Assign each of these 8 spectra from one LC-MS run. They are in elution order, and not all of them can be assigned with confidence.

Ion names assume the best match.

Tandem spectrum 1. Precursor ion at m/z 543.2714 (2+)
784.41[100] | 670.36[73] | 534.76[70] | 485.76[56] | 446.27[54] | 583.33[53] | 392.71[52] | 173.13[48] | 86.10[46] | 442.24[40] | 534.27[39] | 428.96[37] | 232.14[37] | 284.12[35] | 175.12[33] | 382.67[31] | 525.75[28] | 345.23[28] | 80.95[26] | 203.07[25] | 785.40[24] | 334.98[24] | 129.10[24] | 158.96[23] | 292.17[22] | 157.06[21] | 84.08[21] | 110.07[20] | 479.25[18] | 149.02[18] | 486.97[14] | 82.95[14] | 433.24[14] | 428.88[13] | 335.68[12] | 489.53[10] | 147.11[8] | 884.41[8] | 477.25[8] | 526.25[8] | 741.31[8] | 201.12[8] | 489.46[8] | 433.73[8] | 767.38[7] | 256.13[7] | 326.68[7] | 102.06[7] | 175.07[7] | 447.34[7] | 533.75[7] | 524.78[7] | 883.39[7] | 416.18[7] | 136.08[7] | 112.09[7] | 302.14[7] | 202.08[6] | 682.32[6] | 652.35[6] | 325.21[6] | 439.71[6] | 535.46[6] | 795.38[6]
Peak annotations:
imm(L/I)	86.10
imm(H)	110.07
imm(R-NH3)	112.09
a2	175.07
y1	175.12
internal-NS	202.08
b2	203.07
y2	232.14
b3-H2O	284.12
y5(2+)	292.17
b3	302.14
y6-H2O(2+)	326.68
y6(2+)	335.68
y3	345.23
y7(2+)	392.71
b4	416.18
y8-H2O(2+)	433.24
y8-NH3(2+)	433.73
y8(2+)	442.24
y4	446.27
y9-NH3(2+)	477.25
y9(2+)	485.76
precursor-H2O(2+)	534.27
precursor-NH3(2+)	534.76
y5	583.33
y6-H2O	652.35
y6	670.36
b7	741.31
y7-NH3	767.38
y7	784.41
Candidate peptides:
1. N[+0.9840]SVNSHTIGR (0.99)
Theoretical neutral mass: 1084.5261 Da

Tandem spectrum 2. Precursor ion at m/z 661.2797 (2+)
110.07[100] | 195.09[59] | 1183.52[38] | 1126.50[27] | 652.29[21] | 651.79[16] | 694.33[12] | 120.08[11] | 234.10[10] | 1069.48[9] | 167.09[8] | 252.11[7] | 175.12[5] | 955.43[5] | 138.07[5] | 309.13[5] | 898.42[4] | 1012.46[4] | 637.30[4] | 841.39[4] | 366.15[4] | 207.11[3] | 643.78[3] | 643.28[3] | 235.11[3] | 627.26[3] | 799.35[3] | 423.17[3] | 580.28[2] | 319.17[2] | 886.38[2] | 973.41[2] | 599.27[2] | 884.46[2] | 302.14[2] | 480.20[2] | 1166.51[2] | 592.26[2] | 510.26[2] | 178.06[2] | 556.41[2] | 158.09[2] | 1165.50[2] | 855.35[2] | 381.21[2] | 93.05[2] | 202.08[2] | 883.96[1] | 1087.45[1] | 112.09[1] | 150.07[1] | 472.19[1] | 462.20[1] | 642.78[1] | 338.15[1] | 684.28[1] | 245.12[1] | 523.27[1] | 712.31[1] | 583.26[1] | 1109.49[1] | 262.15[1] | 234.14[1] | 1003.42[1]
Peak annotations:
imm(F)	120.08
a2	207.11
y2	234.14
b2	235.11
y3	381.21
y4	510.26
y6	712.31
y7	799.35
y8	886.38
y9	973.41
y10	1087.45
Candidate peptides:
1. FSNSSSSN[+0.9840]EFSK (0.85)
Theoretical neutral mass: 1320.5470 Da

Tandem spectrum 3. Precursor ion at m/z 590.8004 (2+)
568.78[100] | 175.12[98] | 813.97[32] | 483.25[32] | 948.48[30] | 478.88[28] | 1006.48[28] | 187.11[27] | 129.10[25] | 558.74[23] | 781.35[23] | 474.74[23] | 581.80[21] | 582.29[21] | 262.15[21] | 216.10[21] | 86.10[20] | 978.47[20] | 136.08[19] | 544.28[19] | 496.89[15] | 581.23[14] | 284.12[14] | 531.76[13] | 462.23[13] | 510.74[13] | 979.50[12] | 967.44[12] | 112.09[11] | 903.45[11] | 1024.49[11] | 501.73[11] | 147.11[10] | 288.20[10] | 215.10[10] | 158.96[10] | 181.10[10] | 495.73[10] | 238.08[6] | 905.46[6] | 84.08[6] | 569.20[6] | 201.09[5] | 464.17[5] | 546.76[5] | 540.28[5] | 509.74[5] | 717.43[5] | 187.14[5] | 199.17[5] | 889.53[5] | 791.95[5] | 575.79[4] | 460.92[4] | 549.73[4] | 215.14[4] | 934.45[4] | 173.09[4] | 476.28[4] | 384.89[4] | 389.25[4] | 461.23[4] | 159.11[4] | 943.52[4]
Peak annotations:
imm(L/I)	86.10
imm(R-NH3)	112.09
y1	175.12
b2	216.10
y2	288.20
y3	389.25
b4	464.17
y8-NH3(2+)	474.74
y4	476.28
y8(2+)	483.25
y9-NH3(2+)	531.76
y9(2+)	540.28
precursor-H2O(2+)	581.80
precursor-NH3(2+)	582.29
y6	717.43
y8-NH3	948.48
b9	1006.48
Candidate peptides:
1. TNPEIQSTLR, carrying a sodium ion in place of a proton (+21.982 Da) at an undetermined site (0.90)

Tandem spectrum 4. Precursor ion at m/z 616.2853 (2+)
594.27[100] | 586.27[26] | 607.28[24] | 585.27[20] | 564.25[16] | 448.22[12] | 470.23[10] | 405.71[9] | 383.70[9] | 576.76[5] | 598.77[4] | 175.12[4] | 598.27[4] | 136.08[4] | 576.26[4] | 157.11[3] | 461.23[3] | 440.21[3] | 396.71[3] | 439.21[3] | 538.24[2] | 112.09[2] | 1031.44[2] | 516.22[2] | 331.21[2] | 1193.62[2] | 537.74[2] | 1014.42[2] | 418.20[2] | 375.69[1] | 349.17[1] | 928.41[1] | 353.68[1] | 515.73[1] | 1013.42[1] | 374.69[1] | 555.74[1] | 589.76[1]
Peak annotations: no ion series assigned
Candidate peptides: no reliable match

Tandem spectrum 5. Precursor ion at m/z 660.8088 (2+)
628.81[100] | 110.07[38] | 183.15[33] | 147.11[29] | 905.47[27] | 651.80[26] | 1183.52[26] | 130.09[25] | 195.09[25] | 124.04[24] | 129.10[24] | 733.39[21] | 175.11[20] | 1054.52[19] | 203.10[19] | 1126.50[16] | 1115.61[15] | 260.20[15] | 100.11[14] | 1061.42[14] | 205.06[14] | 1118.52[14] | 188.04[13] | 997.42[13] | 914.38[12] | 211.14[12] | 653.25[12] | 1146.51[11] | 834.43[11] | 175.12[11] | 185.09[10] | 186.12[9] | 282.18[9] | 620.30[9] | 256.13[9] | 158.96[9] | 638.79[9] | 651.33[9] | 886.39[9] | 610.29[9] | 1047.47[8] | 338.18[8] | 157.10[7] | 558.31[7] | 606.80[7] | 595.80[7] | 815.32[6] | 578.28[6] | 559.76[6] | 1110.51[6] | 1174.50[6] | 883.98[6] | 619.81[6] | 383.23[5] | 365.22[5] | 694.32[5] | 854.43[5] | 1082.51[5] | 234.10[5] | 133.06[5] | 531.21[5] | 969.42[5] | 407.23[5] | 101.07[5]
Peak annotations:
y1-H2O	129.10
y1-NH3	130.09
y1	147.11
a2	175.11
b2-H2O	185.09
b2	203.10
b3-H2O	256.13
y2	260.20
y3	407.23
y9(2+)	559.76
y10-CH4SO(2+)	578.28
y10(2+)	610.29
precursor-CH4SO(2+)	628.81
precursor-H2O(2+)	651.80
b7	815.32
a8	886.39
b8	914.38
b9-CH4SO	997.42
y8	1047.47
y9-CH4SO	1054.52
b9	1061.42
b10-CH4SO	1110.51
y9	1118.52
a10	1146.51
b10	1174.50
Candidate peptides:
1. TTAENEFVM[+15.9949]LK with a sodium ion in place of a proton (+21.982 Da) (unlocalised) (0.90)

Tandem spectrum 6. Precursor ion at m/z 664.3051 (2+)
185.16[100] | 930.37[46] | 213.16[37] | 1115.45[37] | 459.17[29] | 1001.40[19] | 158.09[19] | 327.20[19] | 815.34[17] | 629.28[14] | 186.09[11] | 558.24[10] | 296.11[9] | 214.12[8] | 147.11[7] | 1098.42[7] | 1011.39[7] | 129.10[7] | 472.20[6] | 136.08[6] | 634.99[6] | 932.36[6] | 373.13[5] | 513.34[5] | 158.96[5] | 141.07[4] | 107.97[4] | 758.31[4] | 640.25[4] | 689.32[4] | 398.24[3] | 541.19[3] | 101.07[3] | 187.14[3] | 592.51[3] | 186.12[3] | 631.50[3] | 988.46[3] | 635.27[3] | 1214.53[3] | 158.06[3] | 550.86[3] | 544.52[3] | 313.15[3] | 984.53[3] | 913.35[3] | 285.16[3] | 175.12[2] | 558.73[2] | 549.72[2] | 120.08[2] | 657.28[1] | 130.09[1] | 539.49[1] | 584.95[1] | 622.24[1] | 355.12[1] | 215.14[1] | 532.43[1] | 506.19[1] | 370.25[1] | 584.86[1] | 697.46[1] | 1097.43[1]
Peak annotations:
y1-H2O	129.10
y1-NH3	130.09
imm(Y)	136.08
y1	147.11
internal-NA-CO	158.09
a2	185.16
internal-NA	186.09
internal-VN-CO	186.12
b2	213.16
internal-VN	214.12
internal-VNA	285.16
y2	296.11
b3	327.20
a4	370.25
internal-AN[+0.9840]GE	373.13
b4	398.24
y3	459.17
y10-NH3(2+)	549.72
y4	558.24
y5	629.28
y6	758.31
y7	815.34
y8-NH3	913.35
y8	930.37
y9	1001.40
y10-H2O	1097.43
y10-NH3	1098.42
y10	1115.45
Candidate peptides:
1. LVNAN[+0.9840]GEAVYC[+45.9877]K (0.90)

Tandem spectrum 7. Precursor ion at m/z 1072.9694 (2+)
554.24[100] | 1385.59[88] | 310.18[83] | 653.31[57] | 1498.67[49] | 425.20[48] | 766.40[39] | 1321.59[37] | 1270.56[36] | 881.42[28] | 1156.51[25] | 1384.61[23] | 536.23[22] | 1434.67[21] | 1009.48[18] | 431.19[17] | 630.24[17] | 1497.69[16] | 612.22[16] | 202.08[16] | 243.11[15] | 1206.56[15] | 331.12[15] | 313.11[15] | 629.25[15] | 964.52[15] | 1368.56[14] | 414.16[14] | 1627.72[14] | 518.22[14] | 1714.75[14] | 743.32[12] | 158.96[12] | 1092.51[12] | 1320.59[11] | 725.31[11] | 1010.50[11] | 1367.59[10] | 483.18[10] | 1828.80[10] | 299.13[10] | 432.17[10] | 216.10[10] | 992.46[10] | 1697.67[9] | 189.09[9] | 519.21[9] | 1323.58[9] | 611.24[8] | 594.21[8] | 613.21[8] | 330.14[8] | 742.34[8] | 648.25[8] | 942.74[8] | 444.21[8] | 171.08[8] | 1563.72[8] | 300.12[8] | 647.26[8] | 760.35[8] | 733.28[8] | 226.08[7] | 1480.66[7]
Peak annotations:
b2-H2O	171.08
b2	189.09
internal-NS	202.08
internal-SQ	216.10
internal-QN	243.11
b3-H2O	299.13
b3-NH3	300.12
y2	310.18
internal-NSE-H2O	313.11
internal-NSE	331.12
b4-NH3	414.16
y3	425.20
b4	431.19
internal-NSEL	444.21
b5	518.22
y4-H2O	536.23
y4	554.24
b6-H2O	629.25
b6-NH3	630.24
b6	647.26
y5	653.31
b7-H2O	742.34
b7-NH3	743.32
b7	760.35
y6	766.40
y7	881.42
y8-NH3	992.46
y8	1009.48
y9	1156.51
y10-CH4SO	1206.56
y10	1270.56
y11-CH4SO	1321.59
y11-H2O	1367.59
y11-NH3	1368.56
y11	1385.59
y12-CH4SO	1434.67
y12-H2O	1480.66
y12	1498.67
y13-CH4SO	1563.72
y13	1627.72
y14	1714.75
y15	1828.80
Candidate peptides:
1. TSQNSELN[+0.9840]NM[+15.9949]QDLVEDYK (0.95)
Theoretical neutral mass: 2143.9216 Da

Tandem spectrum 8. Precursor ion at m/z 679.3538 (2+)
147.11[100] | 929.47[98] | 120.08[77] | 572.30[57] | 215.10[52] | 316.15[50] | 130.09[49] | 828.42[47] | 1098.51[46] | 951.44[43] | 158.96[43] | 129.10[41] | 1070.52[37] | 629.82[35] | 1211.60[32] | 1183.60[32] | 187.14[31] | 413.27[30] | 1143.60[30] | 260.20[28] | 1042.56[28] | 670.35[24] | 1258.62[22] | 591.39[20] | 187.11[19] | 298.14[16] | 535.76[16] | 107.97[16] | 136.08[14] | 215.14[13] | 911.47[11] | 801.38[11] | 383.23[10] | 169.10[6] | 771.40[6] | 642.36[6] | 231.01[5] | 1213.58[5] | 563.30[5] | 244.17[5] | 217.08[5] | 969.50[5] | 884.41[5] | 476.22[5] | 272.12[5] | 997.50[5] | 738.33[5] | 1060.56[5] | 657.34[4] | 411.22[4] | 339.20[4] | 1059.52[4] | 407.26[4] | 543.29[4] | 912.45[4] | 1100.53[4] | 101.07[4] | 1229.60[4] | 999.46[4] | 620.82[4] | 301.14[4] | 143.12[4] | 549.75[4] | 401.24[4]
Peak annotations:
imm(F)	120.08
y1-H2O	129.10
y1-NH3	130.09
y1	147.11
a2	187.11
internal-TL-CO	187.14
b2	215.10
internal-TL	215.14
internal-DT	217.08
y2	260.20
b3-H2O	298.14
b3	316.15
y3	407.26
b4-H2O	411.22
y10-H2O(2+)	563.30
y10(2+)	572.30
y11-H2O(2+)	620.82
y11(2+)	629.82
precursor-H2O(2+)	670.35
b7	738.33
y6	771.40
y7	828.42
y8-H2O	911.47
y8-NH3	912.45
y8	929.47
b9	951.44
y9	1042.56
a10	1070.52
b10	1098.51
y10	1143.60
a11	1183.60
b11	1211.60
y11	1258.62
Candidate peptides:
1. VDTLTGEVNFLK with a sodium ion in place of a proton (+21.982 Da) (unlocalised) (0.90)

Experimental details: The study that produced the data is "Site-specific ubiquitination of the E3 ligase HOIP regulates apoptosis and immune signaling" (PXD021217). The sample comes from Homo sapiens. The study asks how site-specific ubiquitination of the LUBAC catalytic subunit HOIP regulates TNF-induced NF-kB signalling and apoptosis. For mass spectrometry, Myc-HOIP was expressed in HEK293T cells with or without OTULIN (wild type or catalytically inactive C129A), linear-ubiquitinated proteins were pulled down with a GST-linear TUBE, and gel regions at and above the HOIP band were digested to map HOIP ubiquitination sites. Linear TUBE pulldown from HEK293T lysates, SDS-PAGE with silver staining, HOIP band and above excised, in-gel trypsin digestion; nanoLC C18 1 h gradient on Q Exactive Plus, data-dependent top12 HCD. Sample conditions: strain: HEK293T; material: cells; extract: GST-linear TUBE pulldown, in-gel tryptic digest. The protease here was trypsin. Precursor fragmentation: HCD.